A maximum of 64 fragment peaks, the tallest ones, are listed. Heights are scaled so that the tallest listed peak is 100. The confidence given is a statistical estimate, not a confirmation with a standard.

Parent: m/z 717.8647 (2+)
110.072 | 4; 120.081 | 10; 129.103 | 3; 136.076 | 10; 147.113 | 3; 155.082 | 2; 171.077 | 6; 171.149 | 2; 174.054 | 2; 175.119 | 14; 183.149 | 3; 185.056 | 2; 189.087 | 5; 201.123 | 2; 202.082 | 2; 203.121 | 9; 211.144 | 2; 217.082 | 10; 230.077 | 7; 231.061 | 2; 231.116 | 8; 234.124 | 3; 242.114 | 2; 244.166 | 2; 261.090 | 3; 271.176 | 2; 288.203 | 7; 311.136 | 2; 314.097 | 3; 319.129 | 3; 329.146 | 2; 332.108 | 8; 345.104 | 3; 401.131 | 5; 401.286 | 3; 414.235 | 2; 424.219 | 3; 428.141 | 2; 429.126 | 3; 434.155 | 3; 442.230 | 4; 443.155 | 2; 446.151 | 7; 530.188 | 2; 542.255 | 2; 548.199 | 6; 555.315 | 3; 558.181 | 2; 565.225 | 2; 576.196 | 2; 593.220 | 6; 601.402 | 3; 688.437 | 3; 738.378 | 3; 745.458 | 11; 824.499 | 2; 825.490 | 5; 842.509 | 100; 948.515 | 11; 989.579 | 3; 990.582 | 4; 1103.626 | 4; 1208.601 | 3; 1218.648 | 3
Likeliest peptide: TDDNFPGSSIILR
Conf.: firm, 99%
Elemental formula: C62H99N17O22 | Mass error: -0.1 ppm | Share of listed intensity explained: 68% | Bonds covered: 10 of 12 | Precursor neutral mass: 1433.715 Da
Matched peaks:
ion	m/z
imm F	120.081
int PG	155.082
y1	175.119
a2	189.087
int SI	201.123
int DN-CO	202.082
b2	217.082
int DN	230.077
int DD	231.061
int PGS	242.114
y2-NH3	271.176
y2	288.203
b3-H2O	314.097
int PGSS	329.146
b3	332.108
int DDN	345.104
y3	401.286
b4-H2O	428.141
b4-NH3	429.126
int PGSSI	442.230
b4	446.151
int PGSSII	555.315
a5	565.225
b5-NH3	576.196
b5	593.220
y5	601.402
y6	688.437
y7	745.458
y8-H2O	824.499
y8-NH3	825.490
y8	842.509
y9	989.579
y10	1103.626
y11	1218.648

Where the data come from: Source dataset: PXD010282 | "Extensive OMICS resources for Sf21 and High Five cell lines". The study covers Spodoptera frugiperda and Trichoplusia ni. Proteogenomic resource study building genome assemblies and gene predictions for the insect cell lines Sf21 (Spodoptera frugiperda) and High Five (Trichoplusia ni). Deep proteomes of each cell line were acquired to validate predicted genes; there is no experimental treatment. Experimental condition: strain: Sf21; material: cells; extract: tryptic peptides, high pH reversed-phase prefractionated; method: MaxQuant Andromeda peak list, HCD FTMS. Proteolysis was carried out with trypsin. Where isotope peaks gave a fragment's charge, it was converted to its singly charged m/z.